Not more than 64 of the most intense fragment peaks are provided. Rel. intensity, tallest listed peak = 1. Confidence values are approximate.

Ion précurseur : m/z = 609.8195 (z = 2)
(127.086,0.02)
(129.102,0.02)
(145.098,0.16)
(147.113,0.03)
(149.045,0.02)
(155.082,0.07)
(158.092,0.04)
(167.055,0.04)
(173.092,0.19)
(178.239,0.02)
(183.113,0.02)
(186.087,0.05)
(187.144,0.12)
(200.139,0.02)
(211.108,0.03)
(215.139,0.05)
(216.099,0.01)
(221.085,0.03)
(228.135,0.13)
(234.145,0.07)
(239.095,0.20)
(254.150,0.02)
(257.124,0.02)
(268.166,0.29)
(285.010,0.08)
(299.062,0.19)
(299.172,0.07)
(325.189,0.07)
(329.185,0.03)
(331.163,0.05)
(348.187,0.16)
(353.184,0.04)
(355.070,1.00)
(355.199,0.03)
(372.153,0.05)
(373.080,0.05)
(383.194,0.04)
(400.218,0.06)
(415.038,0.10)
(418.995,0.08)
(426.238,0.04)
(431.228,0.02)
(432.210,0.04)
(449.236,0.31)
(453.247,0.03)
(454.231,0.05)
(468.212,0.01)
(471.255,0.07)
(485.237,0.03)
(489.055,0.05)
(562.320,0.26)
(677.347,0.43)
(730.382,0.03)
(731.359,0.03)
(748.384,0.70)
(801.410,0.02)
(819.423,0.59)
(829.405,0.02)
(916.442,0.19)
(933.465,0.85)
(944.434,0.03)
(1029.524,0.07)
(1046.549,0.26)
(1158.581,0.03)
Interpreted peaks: 147.113 y1; 234.145 y2; 348.187 y3; 449.236 y4; 562.320 y5; 677.347 y6; 748.384 y7; 819.423 y8; 933.465 y9; 1046.549 y10; 173.092 b2; 400.218 b4; 471.255 b5; 129.102 y1-H2O; 331.163 y3-NH3; 431.228 y4-H2O; 432.210 y4-NH3; 731.359 y7-NH3; 801.410 y8-H2O; 916.442 y9-NH3; 1029.524 y10-NH3; 155.082 b2-H2O; 268.166 b3-H2O; 383.194 b4-NH3; 453.247 b5-H2O; 454.231 b5-NH3; 145.098 a2; 158.092 NA-CO internal; 186.087 NA internal; 187.144 TL-CO internal; 200.139 LN-CO internal; 215.139 TL internal; 216.099 TN internal; 228.135 LN internal; 257.124 NAA internal; 299.172 LNA internal; 329.185 TLN internal; 372.153 NAAD internal
Candidates: {"ATLNAADITNSK": 0.99}
Mods: none
Chemical formula: C50H87N15O20
Calculated monoisotopic mass: 1217.6252 Da
Error: -0.6 ppm
Intensity explained: 72%
Bonds covered: 10 of 11

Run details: Species in the dataset: Spodoptera frugiperda and Trichoplusia ni. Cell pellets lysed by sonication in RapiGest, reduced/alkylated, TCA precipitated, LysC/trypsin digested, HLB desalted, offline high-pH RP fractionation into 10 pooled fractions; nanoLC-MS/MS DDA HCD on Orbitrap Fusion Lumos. Experimental condition: strain: High Five; material: cells; extract: tryptic peptides, high pH reversed-phase prefractionated; method: MaxQuant Andromeda peak list, HCD FTMS. The protein sample was treated with trypsin for digestion. Charge deconvolution was applied to those fragments whose charge was readable.